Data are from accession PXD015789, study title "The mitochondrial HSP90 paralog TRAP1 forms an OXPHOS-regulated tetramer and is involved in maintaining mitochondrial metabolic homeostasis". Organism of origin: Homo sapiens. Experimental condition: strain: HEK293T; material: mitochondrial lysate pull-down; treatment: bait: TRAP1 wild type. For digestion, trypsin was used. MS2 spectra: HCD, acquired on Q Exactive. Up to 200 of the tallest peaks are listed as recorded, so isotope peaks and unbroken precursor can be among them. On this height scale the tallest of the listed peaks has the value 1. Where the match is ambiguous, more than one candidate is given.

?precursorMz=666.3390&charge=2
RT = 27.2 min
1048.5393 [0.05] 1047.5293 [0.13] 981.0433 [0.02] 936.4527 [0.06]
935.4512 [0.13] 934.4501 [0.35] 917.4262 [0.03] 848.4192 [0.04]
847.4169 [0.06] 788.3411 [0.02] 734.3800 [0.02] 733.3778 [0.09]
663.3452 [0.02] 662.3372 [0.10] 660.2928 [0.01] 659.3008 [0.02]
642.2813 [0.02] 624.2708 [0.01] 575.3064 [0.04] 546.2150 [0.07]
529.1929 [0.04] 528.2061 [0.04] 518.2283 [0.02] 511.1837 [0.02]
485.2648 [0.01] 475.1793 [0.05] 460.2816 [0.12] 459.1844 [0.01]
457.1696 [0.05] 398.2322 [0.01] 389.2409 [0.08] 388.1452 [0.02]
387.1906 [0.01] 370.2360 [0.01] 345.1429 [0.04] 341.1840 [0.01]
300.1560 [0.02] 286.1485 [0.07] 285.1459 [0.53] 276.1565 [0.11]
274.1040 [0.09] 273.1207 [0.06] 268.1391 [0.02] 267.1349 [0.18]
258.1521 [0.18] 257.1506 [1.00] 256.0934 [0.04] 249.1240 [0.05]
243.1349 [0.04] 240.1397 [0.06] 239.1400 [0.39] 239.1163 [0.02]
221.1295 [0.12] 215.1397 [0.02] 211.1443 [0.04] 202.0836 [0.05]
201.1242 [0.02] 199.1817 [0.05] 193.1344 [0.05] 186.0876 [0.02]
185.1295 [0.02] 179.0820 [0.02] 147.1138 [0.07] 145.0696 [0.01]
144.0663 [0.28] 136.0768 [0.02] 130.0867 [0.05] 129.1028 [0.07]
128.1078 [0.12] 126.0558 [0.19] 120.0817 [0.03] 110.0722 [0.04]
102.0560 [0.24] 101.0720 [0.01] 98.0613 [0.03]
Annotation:
147.1138: y1
276.1565: y2
389.2409: y3
460.2816: y4
575.3064: y5
662.3372: y6
733.3778: y7
847.4169: y8
934.4501: y9
1047.5293: y10
285.1459: b2
398.2322: b3
485.2648: b4
129.1028: y1-H2O
130.0867: y1-NH3
917.4262: y9-NH3
267.1349: b2-H2O
144.0663: a1
257.1506: a2
370.2360: a3
185.1295: internal AL
186.0876: internal NA
201.1242: internal IS
202.0836: internal SN
215.1397: internal LE-CO
243.1349: internal LE
256.0934: internal ASD-H2O
273.1207: internal SNA
274.1040: internal ASD
300.1560: internal DAL
345.1429: internal ASDA
387.1906: internal SDAL
388.1452: internal NASD
102.0560: immonium E
145.0696: a1 isotope
258.1521: a2 isotope
268.1391: b2-H2O isotope
286.1485: b2 isotope
663.3452: y6 isotope
734.3800: y7 isotope
848.4192: y8 isotope
935.4512: y9 isotope
936.4527: y9 2nd isotope
1048.5393: y10 isotope
Top candidate: (ac)-ELISNASDALEK (confidence 0.80); other (confidence 0.20)
Precursor neutral mass: 1330.663 Da